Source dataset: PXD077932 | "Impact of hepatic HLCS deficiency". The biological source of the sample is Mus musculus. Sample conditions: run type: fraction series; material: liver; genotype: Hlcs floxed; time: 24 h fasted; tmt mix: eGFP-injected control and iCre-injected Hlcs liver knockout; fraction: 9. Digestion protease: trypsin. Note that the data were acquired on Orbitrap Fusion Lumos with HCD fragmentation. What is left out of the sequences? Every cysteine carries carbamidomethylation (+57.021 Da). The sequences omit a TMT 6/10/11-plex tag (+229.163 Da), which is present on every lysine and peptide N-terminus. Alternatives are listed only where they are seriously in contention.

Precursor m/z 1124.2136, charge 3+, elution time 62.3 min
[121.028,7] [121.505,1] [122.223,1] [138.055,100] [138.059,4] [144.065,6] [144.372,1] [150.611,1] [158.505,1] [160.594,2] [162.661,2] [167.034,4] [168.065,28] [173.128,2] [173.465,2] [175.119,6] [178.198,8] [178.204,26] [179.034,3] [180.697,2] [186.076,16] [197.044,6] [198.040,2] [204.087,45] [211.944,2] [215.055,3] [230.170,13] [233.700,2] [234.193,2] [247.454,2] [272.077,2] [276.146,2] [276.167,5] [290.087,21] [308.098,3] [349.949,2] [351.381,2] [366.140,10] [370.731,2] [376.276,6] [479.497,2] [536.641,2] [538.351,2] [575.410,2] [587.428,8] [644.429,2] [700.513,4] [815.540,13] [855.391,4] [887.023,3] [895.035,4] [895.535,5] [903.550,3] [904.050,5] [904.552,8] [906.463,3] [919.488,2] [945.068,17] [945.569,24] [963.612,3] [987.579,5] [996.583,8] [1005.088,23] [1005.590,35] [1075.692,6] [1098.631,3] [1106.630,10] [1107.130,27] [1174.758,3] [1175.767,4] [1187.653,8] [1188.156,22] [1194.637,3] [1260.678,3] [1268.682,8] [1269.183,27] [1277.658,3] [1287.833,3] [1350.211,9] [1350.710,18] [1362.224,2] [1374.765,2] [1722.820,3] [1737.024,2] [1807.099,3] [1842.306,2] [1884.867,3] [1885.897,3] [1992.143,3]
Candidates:
  KLDFIVLN(HexNAc3Hex4NeuGc1)ETR | 90%
PTMs: an N-glycan of composition HexNAc3Hex4NeuGc1 on N8
Chemical formula: C136[13C]8H238N22[15N]2O66
Calculated mass: 3369.6214 Da
Matched intensity: 55%
Bond coverage: 8 of 10
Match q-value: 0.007
Organism: Mus musculus
Residues whose order the peaks leave open: F4-I5, N8-E9
Ions assigned: 138.06 -> HexNAc fragment oxonium | 144.07 -> HexNAc fragment oxonium | 168.07 -> HexNAc-2H2O oxonium | 175.12 -> y1 | 186.08 -> HexNAc-H2O oxonium | 204.09 -> HexNAc oxonium | 230.17 -> cleaved tag | 276.17 -> y2 | 290.09 -> NeuGc-H2O oxonium | 308.10 -> NeuGc oxonium | 366.14 -> HexHexNAc oxonium | 538.35 -> b5^2 | 587.43 -> b1 | 644.43 -> b7^2 | 700.51 -> b2 | 815.54 -> b3 | 903.55 -> Y0^2 | 904.05 -> Y0^2 13C | 904.55 -> Y0^2 13C2 | 1005.09 -> Y1^2 | 1005.59 -> Y1^2 13C | 1075.69 -> b5 | 1106.63 -> Y2^2 | 1174.76 -> b6 | 1175.77 -> b6 13C | 1187.65 -> Y3^2 | 1268.68 -> Y4^2